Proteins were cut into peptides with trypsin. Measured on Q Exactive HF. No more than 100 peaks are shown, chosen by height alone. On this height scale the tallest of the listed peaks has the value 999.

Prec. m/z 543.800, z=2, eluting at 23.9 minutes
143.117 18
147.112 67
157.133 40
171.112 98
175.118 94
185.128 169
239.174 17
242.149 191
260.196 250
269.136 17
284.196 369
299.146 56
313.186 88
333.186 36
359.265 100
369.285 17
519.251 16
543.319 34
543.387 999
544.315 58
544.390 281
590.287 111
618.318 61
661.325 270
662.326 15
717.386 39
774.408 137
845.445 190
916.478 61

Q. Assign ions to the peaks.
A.
175.118,y1
333.186,y3
519.251,y5
590.287,y6
661.325,y7
774.408,y8
845.445,y9
916.478,y10
171.112,b2
242.149,b3
313.186,b4
143.117,a2
157.133,internal AI-28
185.128,internal AI
662.326,y7 M+1

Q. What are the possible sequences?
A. VAAAIAAADASR (prob. 99%)

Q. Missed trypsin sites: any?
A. No, none.

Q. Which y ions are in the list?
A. y1, y3, y5, y6, y7, y8, y9 and y10.

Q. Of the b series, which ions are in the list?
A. b2, b3 and b4.